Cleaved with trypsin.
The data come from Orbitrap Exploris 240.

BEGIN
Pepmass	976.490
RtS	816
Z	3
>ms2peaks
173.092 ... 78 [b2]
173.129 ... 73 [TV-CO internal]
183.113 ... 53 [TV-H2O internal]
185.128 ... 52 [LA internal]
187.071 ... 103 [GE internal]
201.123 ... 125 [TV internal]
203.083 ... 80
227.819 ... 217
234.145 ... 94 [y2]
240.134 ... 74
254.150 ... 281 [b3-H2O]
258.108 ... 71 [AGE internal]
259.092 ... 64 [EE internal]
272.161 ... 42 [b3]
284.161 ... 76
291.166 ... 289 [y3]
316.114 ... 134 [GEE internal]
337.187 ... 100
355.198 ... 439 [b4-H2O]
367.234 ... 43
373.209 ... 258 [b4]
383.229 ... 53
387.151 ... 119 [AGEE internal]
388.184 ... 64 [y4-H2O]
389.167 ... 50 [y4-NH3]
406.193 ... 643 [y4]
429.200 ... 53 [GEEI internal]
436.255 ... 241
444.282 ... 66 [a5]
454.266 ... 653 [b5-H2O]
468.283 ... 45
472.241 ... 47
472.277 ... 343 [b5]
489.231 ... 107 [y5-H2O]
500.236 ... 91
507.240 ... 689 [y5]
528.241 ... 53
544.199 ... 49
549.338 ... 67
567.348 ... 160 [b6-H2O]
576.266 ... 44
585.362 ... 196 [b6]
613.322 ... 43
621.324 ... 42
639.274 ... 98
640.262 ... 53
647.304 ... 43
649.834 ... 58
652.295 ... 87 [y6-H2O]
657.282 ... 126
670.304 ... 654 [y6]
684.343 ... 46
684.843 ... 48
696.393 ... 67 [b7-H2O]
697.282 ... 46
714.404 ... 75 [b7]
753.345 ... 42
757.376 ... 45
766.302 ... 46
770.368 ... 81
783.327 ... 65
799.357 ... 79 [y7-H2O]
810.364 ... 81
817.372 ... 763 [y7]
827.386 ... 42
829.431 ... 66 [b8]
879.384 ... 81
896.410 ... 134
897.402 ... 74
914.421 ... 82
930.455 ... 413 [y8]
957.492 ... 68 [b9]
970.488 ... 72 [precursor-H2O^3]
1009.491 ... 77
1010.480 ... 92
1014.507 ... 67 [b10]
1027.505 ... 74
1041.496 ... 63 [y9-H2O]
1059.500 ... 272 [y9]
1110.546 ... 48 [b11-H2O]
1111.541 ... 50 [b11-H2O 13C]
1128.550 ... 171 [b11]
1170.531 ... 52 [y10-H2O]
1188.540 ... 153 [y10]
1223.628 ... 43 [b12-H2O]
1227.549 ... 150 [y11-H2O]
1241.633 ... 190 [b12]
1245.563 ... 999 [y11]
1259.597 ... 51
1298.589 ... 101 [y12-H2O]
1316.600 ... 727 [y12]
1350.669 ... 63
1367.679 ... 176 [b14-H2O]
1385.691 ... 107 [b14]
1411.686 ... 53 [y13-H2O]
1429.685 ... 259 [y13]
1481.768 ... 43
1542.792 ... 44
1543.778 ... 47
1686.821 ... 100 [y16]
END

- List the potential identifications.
  ATVTVIEDQGNLGSLLAGEEIFYTN(+0.98)GSK
Probability: 99%

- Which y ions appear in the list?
  y2, y3, y4, y5, y6, y7, y8, y9, y10, y11, y12, y13 and y16.